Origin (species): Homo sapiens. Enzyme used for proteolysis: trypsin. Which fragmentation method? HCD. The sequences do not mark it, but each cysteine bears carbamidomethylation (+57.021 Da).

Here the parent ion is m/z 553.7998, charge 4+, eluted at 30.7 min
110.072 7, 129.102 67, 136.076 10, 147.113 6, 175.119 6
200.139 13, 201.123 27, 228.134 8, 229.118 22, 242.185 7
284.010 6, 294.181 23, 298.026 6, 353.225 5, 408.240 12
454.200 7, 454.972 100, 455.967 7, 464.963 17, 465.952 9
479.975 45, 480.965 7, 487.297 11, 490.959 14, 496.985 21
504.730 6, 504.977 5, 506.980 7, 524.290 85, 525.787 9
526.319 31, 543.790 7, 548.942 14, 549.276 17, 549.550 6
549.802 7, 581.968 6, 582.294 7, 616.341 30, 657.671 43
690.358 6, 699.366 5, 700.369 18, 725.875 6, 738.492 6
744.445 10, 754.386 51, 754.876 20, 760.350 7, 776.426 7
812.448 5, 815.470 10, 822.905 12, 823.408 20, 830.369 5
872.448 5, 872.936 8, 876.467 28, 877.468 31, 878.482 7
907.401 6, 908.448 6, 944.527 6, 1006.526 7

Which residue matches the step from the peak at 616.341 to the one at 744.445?
The gap amounts to 128.104; the matching residue is lysine (K) at residue mass 128.095.

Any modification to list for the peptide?
Negative.

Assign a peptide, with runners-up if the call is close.
LKNIVHGASNAYEAKEVVNR - 0.99

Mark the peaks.
imm. H = 110.072, imm. Y = 136.076, y1 = 175.119, b2 = 242.185, b6²⁺ = 353.225, y7²⁺ = 408.240, y4 = 487.297, y15³⁺ = 548.942, y15³⁺ isotope = 549.276, precursor-NH3⁴⁺ = 549.550, precursor-NH3⁴⁺ isotope = 549.802, y16³⁺ = 581.968, y5 = 616.341, y18³⁺ = 657.671, y12²⁺ = 690.358, b13²⁺ = 699.366, y19³⁺ = 700.369, y13²⁺ = 725.875, y6 = 744.445, y14²⁺ = 754.386, y7 = 815.470, y15²⁺ = 822.905, y15²⁺ isotope = 823.408, y16²⁺ = 872.448, y8 = 944.527

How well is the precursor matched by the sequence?
The theoretical value, m/z 553.8013, yields a relative error of -2.7 ppm.